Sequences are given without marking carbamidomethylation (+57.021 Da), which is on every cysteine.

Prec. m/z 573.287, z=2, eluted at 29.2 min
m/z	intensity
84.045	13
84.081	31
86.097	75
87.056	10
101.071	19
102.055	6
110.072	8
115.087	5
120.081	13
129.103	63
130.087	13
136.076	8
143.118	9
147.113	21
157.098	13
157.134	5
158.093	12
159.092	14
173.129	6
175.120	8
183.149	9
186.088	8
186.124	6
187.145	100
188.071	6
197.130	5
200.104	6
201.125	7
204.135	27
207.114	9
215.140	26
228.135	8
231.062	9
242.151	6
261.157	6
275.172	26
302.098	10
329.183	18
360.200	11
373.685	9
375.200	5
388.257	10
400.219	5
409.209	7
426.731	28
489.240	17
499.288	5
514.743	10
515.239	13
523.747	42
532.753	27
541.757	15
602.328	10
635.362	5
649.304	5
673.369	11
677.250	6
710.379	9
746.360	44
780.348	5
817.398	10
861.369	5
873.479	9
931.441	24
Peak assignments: a2+ = 187.145, imm L/I = 86.097, y7+ = 746.360, b2+ = 215.140, y9+ = 931.441, b3+ = 329.183, imm W = 159.092, y1-NH3+ = 158.093, y8+ = 817.398, imm N = 87.056, y7++ = 373.685, y1+ = 175.120, b4+ = 400.219, y6+ = 649.304, b2-H2O+ = 197.130
Rank 1: TINAPSSWGGR - secure
Formula: C49H76N16O16
Monoisotopic mass: 1144.5625 Da
Matched intensity: 37%
Backbone bonds with an ion: 5 of 10
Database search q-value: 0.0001
Precursor neutral mass: 1144.559 Da

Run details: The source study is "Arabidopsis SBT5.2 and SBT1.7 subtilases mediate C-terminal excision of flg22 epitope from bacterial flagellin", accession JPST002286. Recorded for this sample: organism: Arabidopsis thaliana; strain: Columbia; material: submerged culture medium; genotype: wild type; medium: B5 liquid medium with 1% sucrose; extract: Lys-C/trypsin digest. For digestion, trypsin was used. Measured on Q Exactive (HCD).